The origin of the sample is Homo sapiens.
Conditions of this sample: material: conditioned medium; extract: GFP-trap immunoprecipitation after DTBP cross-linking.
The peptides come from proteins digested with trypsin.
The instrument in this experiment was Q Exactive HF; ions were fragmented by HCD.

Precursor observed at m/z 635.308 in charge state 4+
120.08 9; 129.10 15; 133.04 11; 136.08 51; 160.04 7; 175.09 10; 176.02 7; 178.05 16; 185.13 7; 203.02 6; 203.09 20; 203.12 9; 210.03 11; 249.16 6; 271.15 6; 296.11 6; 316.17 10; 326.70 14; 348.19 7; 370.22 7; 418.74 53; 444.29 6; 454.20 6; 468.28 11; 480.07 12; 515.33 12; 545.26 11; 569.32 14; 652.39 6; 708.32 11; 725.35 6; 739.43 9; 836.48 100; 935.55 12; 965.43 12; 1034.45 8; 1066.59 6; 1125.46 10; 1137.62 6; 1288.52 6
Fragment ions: 836.48 is y8 | 418.74 is y8++ | 136.08 is Imm-Y | 203.09 is internal AM | 326.70 is y6++ | 569.32 is y11++ | 935.55 is y9 | 515.33 is y5 | 965.43 is b8 | 545.26 is b5 | 708.32 is b6 | 468.28 is y9++ | 133.04 is Imm-C(cam) | 1125.46 is b9 | 316.17 is internal LAM | 175.09 is internal AM-CO | 739.43 is y7 | 370.22 is y7++ | 185.13 is internal LA | 348.19 is internal YLA | 1288.52 is b10 | 652.39 is y6 | 1066.59 is y10 | 444.29 is y4 | 1137.62 is y11
ID: KSVDDYQEC(+57.02)YLAMVPSHAVVAR
Est. probability: 0.99
Modifications: carbamidomethylation on C9; Elemental formula: C110H172N30O35S2; Theoretical neutral mass: 2537.2043 Da; Backbone bonds with an ion: 13 of 21; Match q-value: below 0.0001; Protein: Serotransferrin (TF, Q29443); Location: 256-277; Species: Bos taurus; Precursor neutral mass: 2537.203 Da; Residues whose order the peaks leave open: K1-D5, Q7-E8, V19-R22